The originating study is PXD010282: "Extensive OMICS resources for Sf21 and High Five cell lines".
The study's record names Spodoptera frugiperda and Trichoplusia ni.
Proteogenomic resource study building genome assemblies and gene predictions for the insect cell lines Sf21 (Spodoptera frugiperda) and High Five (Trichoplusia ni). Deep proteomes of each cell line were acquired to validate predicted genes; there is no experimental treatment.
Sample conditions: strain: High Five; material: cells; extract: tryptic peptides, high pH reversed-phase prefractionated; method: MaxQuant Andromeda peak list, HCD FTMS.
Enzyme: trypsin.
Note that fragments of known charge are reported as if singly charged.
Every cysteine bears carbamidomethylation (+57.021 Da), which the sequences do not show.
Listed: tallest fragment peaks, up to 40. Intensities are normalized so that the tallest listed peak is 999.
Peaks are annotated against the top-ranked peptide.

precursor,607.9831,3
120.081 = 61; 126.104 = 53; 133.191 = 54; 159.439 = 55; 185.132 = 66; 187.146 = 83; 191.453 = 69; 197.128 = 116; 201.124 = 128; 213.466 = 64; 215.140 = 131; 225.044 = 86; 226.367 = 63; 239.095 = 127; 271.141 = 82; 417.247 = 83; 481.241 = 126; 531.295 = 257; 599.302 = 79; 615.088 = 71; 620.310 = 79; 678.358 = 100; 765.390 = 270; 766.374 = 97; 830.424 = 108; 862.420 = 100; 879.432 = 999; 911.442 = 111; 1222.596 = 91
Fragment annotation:
y3 417.247
y4 531.295
y5 678.358
y6 765.390
y7 879.432
b2 215.140
b8 830.424
b2-H2O 197.128
a2 187.146
TV internal 201.124
immonium F 120.081
Likeliest peptide: ITVSSINDINSFNLER, 0.90
Mods: none
Mass error: +0.3 ppm
Share of listed intensity explained: 61%
Backbone bonds with an ion: 7 of 15
Precursor neutral mass: 1820.927 Da